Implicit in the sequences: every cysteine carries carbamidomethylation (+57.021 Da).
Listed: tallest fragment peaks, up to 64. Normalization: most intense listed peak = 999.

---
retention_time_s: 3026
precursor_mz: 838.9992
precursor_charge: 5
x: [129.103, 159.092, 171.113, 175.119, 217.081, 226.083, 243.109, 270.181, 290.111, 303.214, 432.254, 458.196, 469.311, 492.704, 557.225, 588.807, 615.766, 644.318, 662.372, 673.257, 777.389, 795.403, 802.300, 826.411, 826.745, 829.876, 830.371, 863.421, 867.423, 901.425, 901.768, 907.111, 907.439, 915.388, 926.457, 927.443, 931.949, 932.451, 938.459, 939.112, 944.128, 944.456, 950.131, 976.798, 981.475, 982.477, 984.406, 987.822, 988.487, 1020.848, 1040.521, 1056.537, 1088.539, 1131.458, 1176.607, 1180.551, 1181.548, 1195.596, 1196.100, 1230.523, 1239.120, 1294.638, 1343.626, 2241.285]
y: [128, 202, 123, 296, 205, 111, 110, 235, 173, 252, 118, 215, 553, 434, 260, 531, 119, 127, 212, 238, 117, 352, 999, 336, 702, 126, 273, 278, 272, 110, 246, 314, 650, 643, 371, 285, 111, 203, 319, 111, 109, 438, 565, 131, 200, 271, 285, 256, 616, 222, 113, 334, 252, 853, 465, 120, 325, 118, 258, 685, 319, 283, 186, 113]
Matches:
* HSGFEDELSEVLENQSSQAELKEAVEEPSSKDVMEKR, 90%
Mods: none
Molecular formula: C175H280N48O69S
Monoisotopic mass: 4189.9597 Da
Matched intensity: 62%
Bond coverage: 16 of 36
From protein: Chromogranin-A (CHGA, P10645)
Residues: 97-133
Organism: Homo sapiens
Order not fixed by the main ion series: H1-D6, S9-E10, N14-Q15, S17-K22, E23-E27, P28-K31, V33-M34
Annotated peaks:
175.119,y1
303.214,y2
432.254,y3
662.372,y5
777.389,y6
1176.607,y10
588.807,y10^2
867.423,y15^2
1195.596,y21^2
1239.120,y22^2
826.411,y22^3
907.111,y24^3
950.131,y25^3
987.822,y26^3
1020.848,y27^3
673.257,b6
802.300,b7
915.388,b8
458.196,b8^2
1131.458,b10
1230.523,b11
615.766,b11^2
1343.626,b12
644.318,y11-H2O^2
1294.638,y23-NH3^2
984.406,b9-H2O
492.704,b9-H2O^2
557.225,b10-H2O^2
171.113,internal AV
217.081,internal SE
243.109,internal NQ
826.745,y22^3 M+1
907.439,y24^3 M+1
1196.100,y21^2 M+1

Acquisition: Sampled organism(s): Homo sapiens. The peptides result from digestion with trypsin. MS/MS fragmentation: HCD.